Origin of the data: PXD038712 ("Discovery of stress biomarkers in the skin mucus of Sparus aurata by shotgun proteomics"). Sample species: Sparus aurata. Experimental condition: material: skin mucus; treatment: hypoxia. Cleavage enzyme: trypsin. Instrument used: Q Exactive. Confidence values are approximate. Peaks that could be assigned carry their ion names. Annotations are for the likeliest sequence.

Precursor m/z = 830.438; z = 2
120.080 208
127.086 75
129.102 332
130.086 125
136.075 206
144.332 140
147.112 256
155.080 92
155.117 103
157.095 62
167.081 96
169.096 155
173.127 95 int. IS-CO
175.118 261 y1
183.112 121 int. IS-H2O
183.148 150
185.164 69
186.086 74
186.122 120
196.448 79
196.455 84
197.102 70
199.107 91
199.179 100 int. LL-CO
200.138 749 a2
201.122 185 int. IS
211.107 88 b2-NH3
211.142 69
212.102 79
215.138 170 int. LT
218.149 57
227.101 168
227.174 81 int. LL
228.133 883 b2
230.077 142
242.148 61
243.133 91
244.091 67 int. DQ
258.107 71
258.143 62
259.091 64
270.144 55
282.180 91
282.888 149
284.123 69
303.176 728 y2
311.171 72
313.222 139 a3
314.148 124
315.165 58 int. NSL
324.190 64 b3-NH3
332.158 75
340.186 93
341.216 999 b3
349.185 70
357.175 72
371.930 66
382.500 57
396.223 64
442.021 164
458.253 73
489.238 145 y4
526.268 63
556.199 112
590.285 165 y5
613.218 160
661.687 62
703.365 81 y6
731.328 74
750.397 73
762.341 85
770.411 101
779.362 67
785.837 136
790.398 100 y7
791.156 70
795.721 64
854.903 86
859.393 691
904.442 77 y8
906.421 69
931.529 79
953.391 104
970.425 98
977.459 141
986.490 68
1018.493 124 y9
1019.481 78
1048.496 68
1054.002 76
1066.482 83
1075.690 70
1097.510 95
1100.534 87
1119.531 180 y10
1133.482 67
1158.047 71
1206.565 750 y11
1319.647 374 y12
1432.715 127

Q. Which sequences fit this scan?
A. NLLISTNNSLTADQR (confidence 99%)

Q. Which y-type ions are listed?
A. y1, y2, y4, y5, y6, y7, y8, y9, y10, y11 and y12.

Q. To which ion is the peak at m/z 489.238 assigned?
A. You are looking at y4 at m/z 489.238, which corresponds to the last 4 residues (ADQR), charge 1+.

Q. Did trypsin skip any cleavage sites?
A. None were missed.

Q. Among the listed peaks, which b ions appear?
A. b2 and b3.